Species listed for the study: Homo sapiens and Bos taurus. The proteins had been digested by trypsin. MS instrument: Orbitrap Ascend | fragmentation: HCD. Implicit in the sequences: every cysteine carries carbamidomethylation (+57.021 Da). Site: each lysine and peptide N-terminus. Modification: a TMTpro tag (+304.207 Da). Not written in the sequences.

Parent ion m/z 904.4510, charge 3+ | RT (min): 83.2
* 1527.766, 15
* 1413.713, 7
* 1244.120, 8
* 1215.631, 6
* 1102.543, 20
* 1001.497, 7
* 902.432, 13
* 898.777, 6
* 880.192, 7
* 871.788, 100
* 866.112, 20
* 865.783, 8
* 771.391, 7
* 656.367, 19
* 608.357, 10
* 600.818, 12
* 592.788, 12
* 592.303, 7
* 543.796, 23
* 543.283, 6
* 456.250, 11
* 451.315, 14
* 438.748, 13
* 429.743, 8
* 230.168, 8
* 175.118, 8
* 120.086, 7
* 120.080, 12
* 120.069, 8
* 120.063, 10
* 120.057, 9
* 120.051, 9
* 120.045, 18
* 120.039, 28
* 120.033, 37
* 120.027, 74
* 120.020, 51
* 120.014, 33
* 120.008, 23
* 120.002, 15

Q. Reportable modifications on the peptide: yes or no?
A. Yes, list phosphorylation on S4.

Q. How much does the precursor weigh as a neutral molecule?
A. 2710.331 Da, where the mass equals 3 times (m/z − 1.00728).

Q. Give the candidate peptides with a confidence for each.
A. RRGS[Phospho]DIDNPTLTVMDISPPSR [99%]

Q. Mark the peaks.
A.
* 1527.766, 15 y14
* 1413.713, 7 y13
* 1244.120, 8 ?
* 1215.631, 6 y11
* 1102.543, 20 y10
* 1001.497, 7 y9
* 902.432, 13 y8
* 898.777, 6 precursor-NH3(3+)
* 880.192, 7 ?
* 871.788, 100 precursor-H3PO4(3+)
* 866.112, 20 ?
* 865.783, 8 ?
* 771.391, 7 y7
* 656.367, 19 y6
* 608.357, 10 ?
* 600.818, 12 b8-H3PO4(2+)
* 592.788, 12 b7(2+)
* 592.303, 7 ?
* 543.796, 23 b7-H3PO4(2+)
* 543.283, 6 y5
* 456.250, 11 y4
* 451.315, 14 ?
* 438.748, 13 ?
* 429.743, 8 b5-H3PO4(2+)
* 230.168, 8 ?
* 175.118, 8 y1
* 120.086, 7 ?
* 120.080, 12 ?
* 120.069, 8 ?
* 120.063, 10 ?
* 120.057, 9 ?
* 120.051, 9 ?
* 120.045, 18 ?
* 120.039, 28 ?
* 120.033, 37 ?
* 120.027, 74 ?
* 120.020, 51 ?
* 120.014, 33 ?
* 120.008, 23 ?
* 120.002, 15 ?

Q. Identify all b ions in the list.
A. b7.

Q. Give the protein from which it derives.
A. Mitogen-activated protein kinase kinase kinase 2 (MAP3K2, Q9Y2U5, Homo sapiens), residues 328 to 348; it is shared, with other genes numbering 1.

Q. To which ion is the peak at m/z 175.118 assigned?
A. The signal at m/z 175.118 is annotated y1: the last residue (R), charge 1+.

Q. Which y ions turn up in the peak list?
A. y1, y4, y5, y6, y7, y8, y9, y10, y11, y13 and y14.